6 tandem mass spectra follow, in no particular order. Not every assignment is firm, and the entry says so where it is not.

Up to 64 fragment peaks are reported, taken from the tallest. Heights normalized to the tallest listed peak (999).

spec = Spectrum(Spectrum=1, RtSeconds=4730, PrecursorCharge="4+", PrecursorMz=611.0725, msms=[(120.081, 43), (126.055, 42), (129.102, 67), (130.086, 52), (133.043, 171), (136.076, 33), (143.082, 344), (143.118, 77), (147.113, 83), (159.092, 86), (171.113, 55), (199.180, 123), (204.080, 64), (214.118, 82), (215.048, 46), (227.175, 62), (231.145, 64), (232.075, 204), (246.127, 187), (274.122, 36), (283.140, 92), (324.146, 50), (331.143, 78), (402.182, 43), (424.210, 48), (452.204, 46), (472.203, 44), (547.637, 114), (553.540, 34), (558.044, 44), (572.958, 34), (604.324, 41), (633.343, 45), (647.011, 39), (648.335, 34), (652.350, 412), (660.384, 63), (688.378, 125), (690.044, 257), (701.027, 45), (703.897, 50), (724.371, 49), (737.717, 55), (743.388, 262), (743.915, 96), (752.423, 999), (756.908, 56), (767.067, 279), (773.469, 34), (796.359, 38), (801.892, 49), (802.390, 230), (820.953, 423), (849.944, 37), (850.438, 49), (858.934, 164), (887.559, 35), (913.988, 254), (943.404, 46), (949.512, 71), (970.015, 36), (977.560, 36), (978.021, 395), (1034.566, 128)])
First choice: (carb)-VAC(cam)IGAWHPSRVSFTVARAGQK
Match probability: 0.70
Other candidates: none close
Fragment ions: 120.08 = immonium F; 129.10 = y1-H2O; 130.09 = y1-NH3; 133.04 = immonium C(cam); 143.08 = b1; 143.12 = internal IG-CO; 147.11 = y1; 159.09 = immonium W; 171.11 = internal IG; 204.08 = internal AC(cam)-CO; 214.12 = b2; 232.08 = internal AC(cam); 246.13 = internal C(cam)I-CO; 274.12 = internal C(cam)I; 324.15 = internal WH; 331.14 = internal C(cam)IG; 402.18 = internal AC(cam)IG; 452.20 = internal GAWH; 547.64 = y15^3; 633.34 = y17^3; 652.35 = y18^3; 660.38 = y12^2; 690.04 = y19^3; 703.90 = y13^2; 743.39 = y20^3; 743.92 = y14-NH3^2; 752.42 = y14^2; 767.07 = y21^3; 820.95 = y15^2; 913.99 = y16^2; 949.51 = y17^2; 977.56 = y9; 978.02 = y18^2; 1034.57 = y19^2

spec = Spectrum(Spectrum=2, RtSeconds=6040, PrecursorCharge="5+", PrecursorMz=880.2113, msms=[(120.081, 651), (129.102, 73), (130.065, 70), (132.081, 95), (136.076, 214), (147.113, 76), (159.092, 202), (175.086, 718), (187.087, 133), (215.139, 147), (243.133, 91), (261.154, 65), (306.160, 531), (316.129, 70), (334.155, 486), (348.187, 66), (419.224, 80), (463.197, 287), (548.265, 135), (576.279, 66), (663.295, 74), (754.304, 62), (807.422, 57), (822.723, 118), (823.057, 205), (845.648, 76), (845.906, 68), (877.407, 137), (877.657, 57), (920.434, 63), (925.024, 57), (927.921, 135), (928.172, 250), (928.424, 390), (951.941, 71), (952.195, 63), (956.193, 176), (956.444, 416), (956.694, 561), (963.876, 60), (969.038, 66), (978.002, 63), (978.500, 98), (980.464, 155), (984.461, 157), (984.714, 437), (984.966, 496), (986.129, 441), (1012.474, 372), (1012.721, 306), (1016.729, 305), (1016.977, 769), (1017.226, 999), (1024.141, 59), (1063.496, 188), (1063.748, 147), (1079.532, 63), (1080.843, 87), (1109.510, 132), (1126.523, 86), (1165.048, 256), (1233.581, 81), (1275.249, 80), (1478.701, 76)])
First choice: FWEIISDEHGIDPTGAYHGDSDLQLERINVYYN(deam)EASGGK
Match probability: 0.75
Other candidates: FWEIISDEHGIDPTGAYHGDSDLQLERIN(deam)VYYNEASGGK (confidence 0.10)
These differ only in where the modification sits.
Fragment ions under the best match: 120.08 = immonium F; 129.10 = y1-H2O; 136.08 = immonium Y; 147.11 = y1; 159.09 = immonium W; 261.15 = y3; 306.16 = a2; 334.16 = b2; 348.19 = y4; 419.22 = y5; 463.20 = b3; 548.27 = y6; 576.28 = b4; 663.30 = y7; 822.72 = y22^3; 823.06 = y22^3+i; 978.00 = y17^2; 978.50 = y17^2+i; 1024.14 = y28^3; 1080.84 = y30^3; 1126.52 = y31^3; 1165.05 = y21^2; 1233.58 = y22^2

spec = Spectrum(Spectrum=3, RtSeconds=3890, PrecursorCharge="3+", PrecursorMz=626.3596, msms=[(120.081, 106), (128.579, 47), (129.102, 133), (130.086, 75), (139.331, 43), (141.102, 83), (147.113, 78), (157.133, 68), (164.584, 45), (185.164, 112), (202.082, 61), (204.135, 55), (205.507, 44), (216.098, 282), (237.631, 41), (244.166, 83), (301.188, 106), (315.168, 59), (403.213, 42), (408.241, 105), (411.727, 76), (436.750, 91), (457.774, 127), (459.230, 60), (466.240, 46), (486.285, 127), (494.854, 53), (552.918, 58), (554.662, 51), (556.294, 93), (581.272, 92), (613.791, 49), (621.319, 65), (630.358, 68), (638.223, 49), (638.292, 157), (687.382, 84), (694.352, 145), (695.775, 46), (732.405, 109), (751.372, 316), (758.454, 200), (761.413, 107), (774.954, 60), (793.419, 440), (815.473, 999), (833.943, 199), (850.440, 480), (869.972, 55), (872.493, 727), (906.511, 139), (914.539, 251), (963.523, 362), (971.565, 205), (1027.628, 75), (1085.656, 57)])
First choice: unassigned

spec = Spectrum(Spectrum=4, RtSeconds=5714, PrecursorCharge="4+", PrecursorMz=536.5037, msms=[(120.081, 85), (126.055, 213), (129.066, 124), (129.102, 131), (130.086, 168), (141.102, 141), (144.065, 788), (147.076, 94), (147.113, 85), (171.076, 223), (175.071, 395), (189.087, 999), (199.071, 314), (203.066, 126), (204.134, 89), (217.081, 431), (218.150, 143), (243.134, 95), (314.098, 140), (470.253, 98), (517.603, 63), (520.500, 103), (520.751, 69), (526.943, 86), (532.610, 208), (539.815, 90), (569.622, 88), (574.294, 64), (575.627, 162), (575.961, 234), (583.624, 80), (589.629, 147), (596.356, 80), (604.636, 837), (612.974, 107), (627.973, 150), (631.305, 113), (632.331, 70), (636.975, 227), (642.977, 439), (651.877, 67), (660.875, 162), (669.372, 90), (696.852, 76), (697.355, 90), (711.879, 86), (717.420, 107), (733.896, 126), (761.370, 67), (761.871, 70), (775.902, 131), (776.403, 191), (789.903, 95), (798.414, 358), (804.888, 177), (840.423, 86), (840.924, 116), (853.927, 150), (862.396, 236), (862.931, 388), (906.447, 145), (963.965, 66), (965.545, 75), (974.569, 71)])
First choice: DTDSEEEIREAFRVFD(cam)K
Match probability: 0.45
Other candidates: DTDSEEEIRE(cam)AFRVFDK (confidence 0.20)
These differ only in where the modification sits.
Fragment ions under the best match: 120.08 = immonium F; 129.10 = y1-H2O; 130.09 = y1-NH3; 147.11 = y1; 175.07 = internal DS-CO; 189.09 = a2; 199.07 = b2-H2O; 203.07 = internal DS; 217.08 = b2; 243.13 = internal EI; 314.10 = b3-H2O; 470.25 = y7^2; 532.61 = y12^3; 575.63 = y13^3; 575.96 = y13^3+i; 604.64 = y14^3; 642.98 = y15^3; 669.37 = y10^2; 733.90 = y11^2; 789.90 = y12-NH3^2; 798.41 = y12^2; 853.93 = y13-H2O^2; 862.93 = y13^2; 906.45 = y14^2; 963.97 = y15^2

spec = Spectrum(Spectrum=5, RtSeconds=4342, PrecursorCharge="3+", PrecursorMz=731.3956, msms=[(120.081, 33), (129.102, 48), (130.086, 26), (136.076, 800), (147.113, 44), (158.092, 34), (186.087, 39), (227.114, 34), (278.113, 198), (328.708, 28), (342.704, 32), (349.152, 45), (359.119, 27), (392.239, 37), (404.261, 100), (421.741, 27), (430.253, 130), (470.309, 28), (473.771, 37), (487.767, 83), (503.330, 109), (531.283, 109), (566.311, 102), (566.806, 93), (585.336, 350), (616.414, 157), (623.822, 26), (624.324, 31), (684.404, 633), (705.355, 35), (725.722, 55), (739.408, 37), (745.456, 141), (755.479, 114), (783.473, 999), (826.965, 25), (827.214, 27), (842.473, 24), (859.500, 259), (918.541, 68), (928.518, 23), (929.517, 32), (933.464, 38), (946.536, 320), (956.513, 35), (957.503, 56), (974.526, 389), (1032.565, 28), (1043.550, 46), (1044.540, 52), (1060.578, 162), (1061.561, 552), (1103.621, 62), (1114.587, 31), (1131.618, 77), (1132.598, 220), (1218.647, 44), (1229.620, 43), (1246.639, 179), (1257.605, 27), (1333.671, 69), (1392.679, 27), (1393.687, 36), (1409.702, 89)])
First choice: SRIIDVVYNASN(deam)NELVRTK
Match probability: 0.99
Other candidates: none close
Share of listed intensity explained: 97%; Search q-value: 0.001; Stretches of unproven order: S1-I4, R17-T18
Fragment ions: 129.10 = y1-H2O; 130.09 = y1-NH3; 136.08 = immonium Y; 147.11 = y1; 158.09 = internal NA-CO; 186.09 = internal NA; 227.11 = b2-NH3; 278.11 = internal YN; 342.70 = b6^2; 349.15 = internal YNA; 359.12 = internal N(deam)NE; 392.24 = b7^2; 404.26 = y3; 421.74 = y7-NH3^2; 430.25 = y7^2; 470.31 = b4; 473.77 = b8^2; 487.77 = y8^2; 503.33 = y4; 531.28 = y9^2; 566.31 = b10^2; 566.81 = y10^2; 585.34 = b5; 616.41 = y5; 623.82 = y11^2; 624.32 = y11^2+i; 684.40 = b6; 705.36 = y12^2; 725.72 = parent-NH3^3; 745.46 = y6; 755.48 = a7; 783.47 = b7; 842.47 = y7-NH3; 859.50 = y7; 918.54 = a8; 928.52 = b8-H2O; 929.52 = b8-NH3; 946.54 = b8; 956.51 = y8-H2O; 957.50 = y8-NH3; 974.53 = y8; 1043.55 = b9-NH3; 1044.54 = y9-NH3; 1060.58 = b9; 1061.56 = y9; 1103.62 = a10; 1114.59 = b10-NH3; 1131.62 = b10; 1132.60 = y10; 1218.65 = b11; 1229.62 = y11-NH3; 1246.64 = y11; 1333.67 = b12; 1392.68 = y12-NH3; 1393.69 = y12-NH3+i; 1409.70 = y12

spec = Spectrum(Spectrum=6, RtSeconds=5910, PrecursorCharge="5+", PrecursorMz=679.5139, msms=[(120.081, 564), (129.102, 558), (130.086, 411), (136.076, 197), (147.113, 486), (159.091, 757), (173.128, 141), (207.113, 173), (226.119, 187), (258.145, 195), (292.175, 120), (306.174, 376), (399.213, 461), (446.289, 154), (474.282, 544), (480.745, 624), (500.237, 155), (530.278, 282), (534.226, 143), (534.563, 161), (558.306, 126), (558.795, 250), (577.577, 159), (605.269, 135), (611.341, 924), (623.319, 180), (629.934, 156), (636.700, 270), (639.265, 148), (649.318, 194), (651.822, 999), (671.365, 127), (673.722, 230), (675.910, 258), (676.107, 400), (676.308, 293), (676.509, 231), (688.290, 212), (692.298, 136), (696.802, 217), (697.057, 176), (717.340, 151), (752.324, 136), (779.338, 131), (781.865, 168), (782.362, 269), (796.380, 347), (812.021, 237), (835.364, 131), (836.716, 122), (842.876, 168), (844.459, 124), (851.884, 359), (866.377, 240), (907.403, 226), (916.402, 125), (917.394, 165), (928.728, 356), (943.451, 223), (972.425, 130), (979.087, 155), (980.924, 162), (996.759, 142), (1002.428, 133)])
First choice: no peptide assigned

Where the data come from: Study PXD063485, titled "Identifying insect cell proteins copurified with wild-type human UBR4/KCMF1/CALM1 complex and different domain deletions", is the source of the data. Sample organism: Trichoplusia ni. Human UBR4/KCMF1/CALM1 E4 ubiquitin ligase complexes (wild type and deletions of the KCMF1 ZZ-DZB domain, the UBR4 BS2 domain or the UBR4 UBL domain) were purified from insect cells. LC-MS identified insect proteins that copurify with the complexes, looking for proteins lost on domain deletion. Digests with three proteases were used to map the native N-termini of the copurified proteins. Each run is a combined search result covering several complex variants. Conditions of this sample: strain: High Five cells; material: purified recombinant human UBR4/KCMF1/CALM1 complex with copurified insect proteins; extract: HisTrap affinity and size-exclusion purification. The protein sample was treated with trypsin for digestion. Precursors were fragmented using HCD; instrument: Orbitrap Exploris 480.